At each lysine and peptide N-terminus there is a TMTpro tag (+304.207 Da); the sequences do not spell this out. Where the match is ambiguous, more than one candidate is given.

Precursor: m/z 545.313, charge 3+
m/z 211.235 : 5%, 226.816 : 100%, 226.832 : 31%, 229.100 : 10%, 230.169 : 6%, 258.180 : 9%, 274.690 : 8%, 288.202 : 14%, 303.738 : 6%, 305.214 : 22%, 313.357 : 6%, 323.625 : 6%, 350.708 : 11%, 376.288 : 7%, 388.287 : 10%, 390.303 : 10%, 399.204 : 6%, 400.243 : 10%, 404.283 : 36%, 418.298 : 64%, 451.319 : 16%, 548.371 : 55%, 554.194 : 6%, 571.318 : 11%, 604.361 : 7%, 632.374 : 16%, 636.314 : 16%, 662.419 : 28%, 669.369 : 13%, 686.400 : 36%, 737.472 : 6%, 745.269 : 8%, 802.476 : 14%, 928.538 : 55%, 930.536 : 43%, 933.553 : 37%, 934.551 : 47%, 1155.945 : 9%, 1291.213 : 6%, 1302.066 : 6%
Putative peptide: IPFM(ox)NYPK (low); or LPFM(ox)NYPK (very low)
Measured neutral mass: 1632.917 Da
Explained peaks, taking the likeliest candidate: 418.30 (b1), 548.37 (y2), 662.42 (b3), 305.21 (whole tag), 451.32 (y1), 390.30 (a1), 274.69 (y2++)

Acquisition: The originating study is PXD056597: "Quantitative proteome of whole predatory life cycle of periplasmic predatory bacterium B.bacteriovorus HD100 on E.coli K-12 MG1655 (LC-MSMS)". This sample is of Bdellovibrio bacteriovorus HD100 origin. Experimental condition: strain: HD100 and K-12 MG1655; material: cell pellet; genotype: wild type; medium: Ca/HEPES buffer. The digest was prepared with trypsin. Spectra from Orbitrap Fusion Lumos.